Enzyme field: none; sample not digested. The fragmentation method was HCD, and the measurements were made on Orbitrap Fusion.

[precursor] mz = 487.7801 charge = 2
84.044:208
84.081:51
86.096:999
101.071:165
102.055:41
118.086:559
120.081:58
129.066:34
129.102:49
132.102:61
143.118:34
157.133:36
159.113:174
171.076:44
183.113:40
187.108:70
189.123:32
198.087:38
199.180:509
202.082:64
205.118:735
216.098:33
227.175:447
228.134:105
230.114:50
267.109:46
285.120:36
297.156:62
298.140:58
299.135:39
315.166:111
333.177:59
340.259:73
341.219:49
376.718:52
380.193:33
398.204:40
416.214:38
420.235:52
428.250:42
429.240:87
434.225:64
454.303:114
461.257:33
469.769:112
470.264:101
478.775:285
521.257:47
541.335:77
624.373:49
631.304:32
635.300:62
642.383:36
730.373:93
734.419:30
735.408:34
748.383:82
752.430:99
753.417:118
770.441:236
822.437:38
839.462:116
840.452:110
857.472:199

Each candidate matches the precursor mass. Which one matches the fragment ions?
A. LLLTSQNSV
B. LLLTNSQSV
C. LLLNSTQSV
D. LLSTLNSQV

LLLNSTQSV, choice C. Matched ions (b and y): 8 for A, 10 for B, 14 for C and 6 for D.

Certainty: 0.99
Ions assigned:
m/z 86.096: imm(L/I)
m/z 205.118: y2
m/z 118.086: y1
m/z 199.180: a2
m/z 227.175: b2
m/z 478.775: prec-H2O²⁺
m/z 770.441: b7
m/z 84.044: imm(Q-NH3)
m/z 857.472: b8
m/z 101.071: imm(Q)
m/z 753.417: b7-NH3
m/z 839.462: b8-H2O
m/z 454.303: b4
m/z 315.166: y3-H2O
m/z 840.452: b8-NH3
m/z 228.134: int(LN)
m/z 752.430: b7-H2O
m/z 730.373: y7-H2O
m/z 748.383: y7
m/z 541.335: b5
m/z 340.259: b3
m/z 187.108: y2-H2O
m/z 202.082: int(NS)
m/z 434.225: y4
m/z 635.300: y6
m/z 333.177: y3
m/z 230.114: int(TQ)
m/z 624.373: b6-H2O
m/z 341.219: int(LLN)
m/z 521.257: y5
m/z 428.250: int(LLNS)
m/z 416.214: y4-H2O
m/z 198.087: int(QS-H2O)
m/z 642.383: b6
m/z 216.098: int(QS)